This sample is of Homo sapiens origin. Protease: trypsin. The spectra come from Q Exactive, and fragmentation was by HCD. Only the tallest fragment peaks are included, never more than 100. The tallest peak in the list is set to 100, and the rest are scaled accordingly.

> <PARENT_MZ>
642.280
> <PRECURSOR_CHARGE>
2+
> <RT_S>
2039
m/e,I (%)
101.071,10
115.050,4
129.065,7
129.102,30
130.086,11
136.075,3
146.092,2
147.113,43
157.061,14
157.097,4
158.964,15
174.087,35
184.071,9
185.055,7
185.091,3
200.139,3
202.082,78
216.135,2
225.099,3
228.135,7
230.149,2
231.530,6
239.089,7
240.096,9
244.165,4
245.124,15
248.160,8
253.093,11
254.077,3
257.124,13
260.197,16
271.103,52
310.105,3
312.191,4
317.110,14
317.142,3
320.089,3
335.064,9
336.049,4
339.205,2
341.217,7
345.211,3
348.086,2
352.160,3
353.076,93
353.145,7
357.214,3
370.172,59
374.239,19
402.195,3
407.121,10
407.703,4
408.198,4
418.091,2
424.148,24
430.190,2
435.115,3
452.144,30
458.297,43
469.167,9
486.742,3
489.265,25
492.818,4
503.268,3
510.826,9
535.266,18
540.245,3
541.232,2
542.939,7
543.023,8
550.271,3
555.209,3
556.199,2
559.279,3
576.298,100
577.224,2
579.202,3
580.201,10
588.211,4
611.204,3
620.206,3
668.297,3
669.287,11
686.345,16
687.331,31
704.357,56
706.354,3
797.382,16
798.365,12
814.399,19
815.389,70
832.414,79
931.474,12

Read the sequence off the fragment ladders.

The precursor is at m/z 642.280, its charge is 2+, and its neutral mass is 1282.545 Da.

y series, read from the C-terminus, starting from water plus a proton (19.018):
y1 147.113: +128.095 = K
y2 260.197: +113.084 = L/I
y3 374.239: +114.042 = N
y4 489.265: +115.026 = D
y5 576.298: +87.033 = S
y6 704.357: +128.059 = Q
y7 832.414: +128.057 = Q
y8 931.474: +99.060 = V
Step from the final y ion to the whole peptide (MH+): 352.08 = residues not identified by this step

b ions, from the N-terminus, starting at a proton (1.007):
b2 202.082: +201.075 = maybe N + S; order not shown
b3 353.076: +150.994 = C(+47.98)
b4 452.144: +99.068 = V
b5 580.201: +128.057 = Q

Sequence with mass gaps: <gap 201.075>C[Trioxidation]VQQSDNLK. L is written for L/I.

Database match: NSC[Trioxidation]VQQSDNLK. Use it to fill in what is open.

The gap of 201.075 is NS, calculated 201.075.
The peptide's calculated mass is 1282.546 Da.

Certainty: 90%
Assignments: y1+ +K at 147.113 | y2+ +L at 260.197 | y3+ +N at 374.239 | y4+ +D at 489.265 | y5+ +S at 576.298 | y6+ +Q at 704.357 | y7+ +Q at 832.414 | y8+ +V at 931.474 | b2+ +NS at 202.082 | b3+ +C[Trioxidation] at 353.076 | b4+ +V at 452.144 | b5+ +Q at 580.201 | y1-H2O+ at 129.102 | y1-NH3+ at 130.086 | y3-NH3+ at 357.214 | y6-H2O+ at 686.345 | y6-NH3+ at 687.331 | y7-H2O+ at 814.399 | y7-NH3+ at 815.389 | y7-H2O++ at 407.703 | y7-NH3++ at 408.198 | b2-H2O+ at 184.071 | b2-NH3+ at 185.055 | b3-H2O+ at 335.064 | b3-NH3+ at 336.049 | b4-NH3+ at 435.115 | a2+ at 174.087 | a4+ at 424.148 | VQ-CO internal at 200.139 | VQ internal at 228.135 | QQ internal at 257.124 | SDN internal at 317.110 | SDNL internal at 430.190 | Imm-Q at 101.071